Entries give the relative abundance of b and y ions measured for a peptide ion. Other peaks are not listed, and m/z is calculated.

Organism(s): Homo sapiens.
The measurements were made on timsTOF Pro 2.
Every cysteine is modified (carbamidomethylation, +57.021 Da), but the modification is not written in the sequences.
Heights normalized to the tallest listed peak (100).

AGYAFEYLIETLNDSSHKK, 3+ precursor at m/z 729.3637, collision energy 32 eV
275.208	44	y2
292.129	98	b3
363.166	25	b4
515.270	30	y9^2
579.791	42	y10^2
586.331	48	y5
636.333	40	y11^2
692.875	43	y12^2
701.358	32	y6
774.407	56	y13^2
802.341	21	b7
815.401	18	y7
838.928	100	y14^2
912.462	92	y15^2
915.425	13	b8
928.485	26	y8
947.981	44	y16^2
1029.513	31	y17^2
1029.532	13	y9
1058.023	36	y18^2
1158.575	15	y10
1271.659	22	y11
1547.806	24	y13

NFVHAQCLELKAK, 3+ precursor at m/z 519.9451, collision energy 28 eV
262.119	100	b2
346.245	65	y3
459.329	47	y4
550.253	86	b9^2
569.283	46	b5
588.372	46	y5
599.324	77	y10^2
648.858	83	y11^2
697.342	16	b6
722.392	36	y12^2
857.372	62	b7
861.486	44	y7
989.545	59	y8
1060.582	59	y9

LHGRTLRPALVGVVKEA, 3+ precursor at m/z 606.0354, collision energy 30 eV
219.098	11	y2
347.193	22	y3
417.756	15	b7^2
446.261	12	y4
464.273	5	b4
558.343	8	b10^2
602.351	11	y6
607.878	13	b11^2
636.388	16	b12^2
676.917	9	y13^2
678.405	9	b6
685.923	49	b13^2
701.419	14	y7
735.457	100	b14^2
783.478	9	y15^2
799.504	75	b15^2
814.503	6	y8
834.506	8	b7
982.593	18	y10
1002.596	4	b9

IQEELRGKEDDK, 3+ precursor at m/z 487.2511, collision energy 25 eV
262.140	38	y2
480.759	40	y8^2
545.280	27	y9^2
599.807	54	b10^2
609.802	94	y10^2
673.831	100	y11^2
847.427	25	y7
960.511	31	y8
1083.579	3	b9
1089.553	32	y9

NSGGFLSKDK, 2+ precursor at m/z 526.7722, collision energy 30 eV
463.194	87	b5
576.278	48	b6
590.351	35	y5
663.310	48	b7
737.419	48	y6
851.462	100	y8

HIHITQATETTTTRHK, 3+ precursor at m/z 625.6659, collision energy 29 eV
251.150	78	b2
501.293	79	b4
541.320	74	y4
573.299	100	y10^2
796.413	51	b14^2
812.924	72	y14^2
844.464	51	y7
973.506	29	y8
1132.575	89	b10

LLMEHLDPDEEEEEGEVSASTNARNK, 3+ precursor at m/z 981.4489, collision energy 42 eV
524.281	58	y10^2
588.802	57	y11^2
597.279	30	b10^2
624.317	20	b5
737.401	41	b6
810.877	44	y15^2
852.428	24	b7
948.486	100	y9

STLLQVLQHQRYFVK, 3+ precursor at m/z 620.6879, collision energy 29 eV
302.171	33	b3
415.255	19	b4
420.740	38	y6^2
489.269	42	y7^2
543.314	5	b5
553.299	30	y8^2
556.313	9	y4
609.841	42	y9^2
659.375	35	y10^2
712.414	12	y5
723.404	94	y11^2
734.407	15	b12^2
779.946	100	y12^2
807.941	23	b13^2
836.488	47	y13^2
857.475	19	b14^2
887.012	16	y14^2
977.532	17	y7
1105.590	18	y8

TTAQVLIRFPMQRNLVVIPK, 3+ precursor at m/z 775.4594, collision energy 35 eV
244.166	69	y2
274.140	27	b3
357.250	33	y3
402.198	34	b4
456.318	3	y4
501.267	25	b5
533.840	35	y9^2
614.351	17	b6
647.887	14	y11^2
668.471	21	y6
828.954	26	b14^2
883.536	14	b8
885.496	34	b15^2
912.556	31	y15^2
935.030	39	b16^2
984.564	74	b17^2
1026.119	30	y17^2
1041.106	100	b18^2
1112.161	28	y19^2

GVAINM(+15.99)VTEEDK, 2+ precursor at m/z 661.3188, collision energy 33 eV
228.134	82	b3
262.140	61	y2
341.218	41	b4
391.182	65	y3
455.261	51	b5
520.225	39	y4
602.297	37	b6
621.273	85	y5
701.365	19	b7
720.341	76	y6
867.376	100	y7
931.455	41	b9
981.419	63	y8
1060.498	22	b10
1094.503	58	y9
1165.541	28	y10
1175.525	29	b11

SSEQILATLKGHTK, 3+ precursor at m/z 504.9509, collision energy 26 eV
392.737	53	y7^2
428.256	46	y8^2
432.173	21	b4
442.241	54	y4
484.798	53	y9^2
541.340	77	y10^2
545.257	28	b5
570.336	24	y5
605.369	100	y11^2
658.341	20	b6
669.891	88	y12^2
683.420	37	y6
713.407	66	y13^2
729.378	34	b7
784.468	36	y7
855.505	79	y8
968.589	26	y9
1081.673	19	y10

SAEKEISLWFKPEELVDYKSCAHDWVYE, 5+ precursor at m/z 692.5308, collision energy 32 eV
311.124	54	y2
416.214	23	b4
522.772	76	b9^2
658.341	35	b6
745.373	53	b7
836.359	15	y13^2
837.922	72	b14^2
848.357	38	y6
858.457	68	b8
892.901	100	y14^2
894.464	67	b15^2
943.999	55	b16^2
1001.512	58	b17^2
1044.536	14	b9
1070.470	37	y17^2
1191.604	49	b10
1319.699	37	b11

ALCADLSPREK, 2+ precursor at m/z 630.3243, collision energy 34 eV
345.159	37	b3
416.196	29	b4
529.309	78	y4
531.223	24	b5
616.341	100	y5
644.307	11	b6
729.425	60	y6
731.339	31	b7
844.452	53	y7
915.489	84	y8
984.493	26	b9
1075.520	33	y9
1113.536	27	b10

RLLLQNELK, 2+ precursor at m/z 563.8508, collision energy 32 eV
383.277	77	b3
389.239	100	y3
496.361	44	b4
624.419	85	b5
631.341	32	y5
738.462	98	b6
744.425	59	y6
857.509	23	y7
867.505	44	b7
980.589	37	b8